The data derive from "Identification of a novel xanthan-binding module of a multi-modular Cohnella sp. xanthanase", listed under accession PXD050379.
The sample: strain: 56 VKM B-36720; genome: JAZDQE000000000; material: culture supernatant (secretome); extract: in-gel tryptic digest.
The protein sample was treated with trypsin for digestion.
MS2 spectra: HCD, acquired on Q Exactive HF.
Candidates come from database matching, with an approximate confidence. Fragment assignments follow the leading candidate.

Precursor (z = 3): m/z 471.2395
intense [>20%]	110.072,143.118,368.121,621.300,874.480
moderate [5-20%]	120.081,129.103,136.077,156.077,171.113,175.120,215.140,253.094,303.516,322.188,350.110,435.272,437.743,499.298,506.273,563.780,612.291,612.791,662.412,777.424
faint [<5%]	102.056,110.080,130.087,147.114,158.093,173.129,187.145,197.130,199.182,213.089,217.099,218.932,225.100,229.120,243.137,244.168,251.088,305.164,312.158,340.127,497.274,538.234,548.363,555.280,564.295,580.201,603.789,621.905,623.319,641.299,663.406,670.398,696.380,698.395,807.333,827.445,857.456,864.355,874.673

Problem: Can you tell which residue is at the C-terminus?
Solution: Arginine, symbol R.

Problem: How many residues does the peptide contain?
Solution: Its length is 12 residues.

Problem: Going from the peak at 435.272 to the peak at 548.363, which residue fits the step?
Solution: The residue matching the gap of 113.091 is leucine or isoleucine (L/I), residue mass 113.084.

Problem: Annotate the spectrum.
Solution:
110.072: immonium H
120.081: immonium F
143.118: a2
158.093: y1-NH3
171.113: b2
175.120: y1
213.089: internal-PD
225.100: internal-DH-CO
229.120: internal-LD
253.094: internal-DH
305.164: y2-NH3
322.188: y2
368.121: internal-DDH
435.272: y3
437.743: y7 2+
497.274: y8-H2O 2+
506.273: y8 2+
548.363: y4
555.280: y9-NH3 2+
563.780: y9 2+
612.291: y10-H2O 2+
612.791: y10-NH3 2+
621.300: y10 2+
777.424: y6
857.456: y7-NH3
864.355: b8
874.480: y7

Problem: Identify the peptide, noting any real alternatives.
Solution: GLDDHPDNLLFR (near certain)

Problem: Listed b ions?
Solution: b2 and b8.